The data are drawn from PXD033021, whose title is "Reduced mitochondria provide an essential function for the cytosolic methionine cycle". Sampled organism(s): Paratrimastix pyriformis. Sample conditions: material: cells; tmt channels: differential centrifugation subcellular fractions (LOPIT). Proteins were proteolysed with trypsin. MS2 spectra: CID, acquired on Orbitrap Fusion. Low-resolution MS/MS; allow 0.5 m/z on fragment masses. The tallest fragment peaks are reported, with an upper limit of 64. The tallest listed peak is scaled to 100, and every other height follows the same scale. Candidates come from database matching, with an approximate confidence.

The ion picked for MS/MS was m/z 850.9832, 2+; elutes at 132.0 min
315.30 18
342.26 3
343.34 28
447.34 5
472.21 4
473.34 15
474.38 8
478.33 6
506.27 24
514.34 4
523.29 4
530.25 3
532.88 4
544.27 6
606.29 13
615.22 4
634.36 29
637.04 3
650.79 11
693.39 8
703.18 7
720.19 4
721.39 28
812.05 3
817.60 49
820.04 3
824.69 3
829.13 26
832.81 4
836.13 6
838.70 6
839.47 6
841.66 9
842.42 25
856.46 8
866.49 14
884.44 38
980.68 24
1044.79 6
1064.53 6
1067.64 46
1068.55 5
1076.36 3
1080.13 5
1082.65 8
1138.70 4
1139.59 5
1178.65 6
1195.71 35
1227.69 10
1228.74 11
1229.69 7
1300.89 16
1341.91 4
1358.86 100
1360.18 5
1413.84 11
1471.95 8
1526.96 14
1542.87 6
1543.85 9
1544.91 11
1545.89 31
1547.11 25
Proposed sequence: (tmt)-IYQSYPTFALLR
Chance of being right: 0.99
PTMs: a TMT 6/10/11-plex tag on the N-terminus
Calculated monoisotopic mass: 1699.9500 Da
Backbone bonds with an ion: 10 of 11
Observed mass: 1699.952 Da
Assignments:
ion	m/z
a1	315.30
b1	343.34
a2	478.33
b2	506.27
b3	634.36
b4	721.39
y7	817.60
a5	856.46
b5-H2O	866.49
b5	884.44
y8	980.68
y9	1067.64
y9 M+1	1068.55
b7	1082.65
y10-NH3	1178.65
y10	1195.71
b8	1229.69
b9	1300.89
y11-NH3	1341.91
y11	1358.86
b10	1413.84
b11	1526.96